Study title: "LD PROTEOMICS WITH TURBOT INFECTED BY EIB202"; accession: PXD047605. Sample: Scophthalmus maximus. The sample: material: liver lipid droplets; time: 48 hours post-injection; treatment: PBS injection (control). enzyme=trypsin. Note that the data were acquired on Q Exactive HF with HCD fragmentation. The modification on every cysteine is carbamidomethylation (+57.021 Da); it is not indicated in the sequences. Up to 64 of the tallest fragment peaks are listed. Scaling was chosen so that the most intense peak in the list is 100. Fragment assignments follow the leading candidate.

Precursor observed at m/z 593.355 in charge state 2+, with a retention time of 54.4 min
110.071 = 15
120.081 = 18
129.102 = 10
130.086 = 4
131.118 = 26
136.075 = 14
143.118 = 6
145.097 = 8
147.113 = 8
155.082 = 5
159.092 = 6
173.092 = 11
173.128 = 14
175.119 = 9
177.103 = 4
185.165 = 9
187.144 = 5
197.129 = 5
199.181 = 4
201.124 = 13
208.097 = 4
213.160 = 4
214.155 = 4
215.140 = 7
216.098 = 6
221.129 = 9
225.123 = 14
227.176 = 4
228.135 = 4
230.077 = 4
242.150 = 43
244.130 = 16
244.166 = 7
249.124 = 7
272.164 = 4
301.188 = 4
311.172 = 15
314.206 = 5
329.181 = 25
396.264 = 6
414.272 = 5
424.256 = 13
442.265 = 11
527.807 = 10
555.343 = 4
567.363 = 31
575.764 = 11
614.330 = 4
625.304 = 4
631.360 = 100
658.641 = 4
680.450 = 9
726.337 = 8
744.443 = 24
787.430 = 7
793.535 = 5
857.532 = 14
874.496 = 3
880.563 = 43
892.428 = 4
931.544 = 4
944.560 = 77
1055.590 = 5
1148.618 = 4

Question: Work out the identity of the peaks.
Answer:
175.12: y1
631.36: y5
744.44: y6
857.53: y7
944.56: y8
242.15: b2
329.18: b3
442.27: b4
567.36: y5-64
614.33: y5-17
680.45: y6-64
793.54: y7-64
880.56: y8-64
1055.59: y9-17
527.81: y9-18(2+)
225.12: b2-17
311.17: b3-18
424.26: b4-18
214.16: a2
301.19: a3
414.27: a4
173.13: int SL-28
197.13: int PV
199.18: int LI-28
201.12: int SL
216.10: int QS
227.18: int LI
314.21: int SLI

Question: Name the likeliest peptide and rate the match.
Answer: IQSLIPVM(ox)LR (prob. 0.99)

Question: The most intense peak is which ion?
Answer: The ion y5 gives the peak at m/z 631.360; it corresponds to the last 5 residues (PVMLR), charge 1+.